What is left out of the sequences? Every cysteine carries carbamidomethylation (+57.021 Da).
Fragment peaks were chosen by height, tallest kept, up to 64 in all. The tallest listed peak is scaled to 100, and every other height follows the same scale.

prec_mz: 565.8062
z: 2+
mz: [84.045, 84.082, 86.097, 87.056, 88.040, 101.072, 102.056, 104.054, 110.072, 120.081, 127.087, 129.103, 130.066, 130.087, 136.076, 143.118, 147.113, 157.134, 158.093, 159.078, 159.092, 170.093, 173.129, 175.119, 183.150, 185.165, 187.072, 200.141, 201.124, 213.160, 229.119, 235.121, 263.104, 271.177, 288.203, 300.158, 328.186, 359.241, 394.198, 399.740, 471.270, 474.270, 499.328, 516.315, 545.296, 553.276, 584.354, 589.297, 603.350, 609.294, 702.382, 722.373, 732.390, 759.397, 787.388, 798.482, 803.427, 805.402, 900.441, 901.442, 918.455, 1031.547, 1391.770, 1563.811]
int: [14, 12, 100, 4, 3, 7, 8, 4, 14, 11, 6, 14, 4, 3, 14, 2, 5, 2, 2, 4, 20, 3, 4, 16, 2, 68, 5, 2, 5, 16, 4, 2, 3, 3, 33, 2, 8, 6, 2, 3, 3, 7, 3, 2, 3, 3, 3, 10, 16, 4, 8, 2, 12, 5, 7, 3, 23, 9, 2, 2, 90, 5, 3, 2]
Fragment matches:
84.045: imm(E-H2O)
86.097: imm(L/I)
88.040: imm(D)
102.056: imm(E)
158.093: y1-NH3
159.078: internal-DA-CO
173.129: internal-SL-CO
175.119: y1
185.165: a2
187.072: internal-DA
201.124: internal-SL
213.160: b2
229.119: internal-ID
271.177: y2-NH3
288.203: y2
300.158: internal-IDA
328.186: b3
516.315: y4
603.350: y5
732.390: y6
803.427: y7
900.441: y8-H2O
901.442: y8-H2O 13C
918.455: y8
1031.547: y9
Sequence: VIDAESLDLR
Posterior probability: 0.99
Calculated monoisotopic mass: 1129.5979 Da; Error: -0.0 ppm; Bond coverage: 8 of 9; From protein: Translation initiation factor IF-2 (infB, A0A7H9K0H0); Protein positions: 762-771; Organism: Enterobacter cloacae; Neutral mass: 1129.598 Da

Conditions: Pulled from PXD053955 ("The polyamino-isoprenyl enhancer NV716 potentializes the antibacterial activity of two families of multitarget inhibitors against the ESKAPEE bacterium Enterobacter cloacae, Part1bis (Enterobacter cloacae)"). The sample was prepared from Enterobacter cloacae. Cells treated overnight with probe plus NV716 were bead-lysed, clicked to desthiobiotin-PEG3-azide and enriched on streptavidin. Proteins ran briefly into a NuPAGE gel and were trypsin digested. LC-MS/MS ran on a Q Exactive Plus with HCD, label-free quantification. Recorded for this sample: strain: ATCC 23355; material: cell lysate; extract: streptavidin enrichment of click-labelled proteins. Peptides were generated by digestion with trypsin. Data were collected on Q Exactive Plus. The software merged each recognised isotope cluster into one peak at charge 1.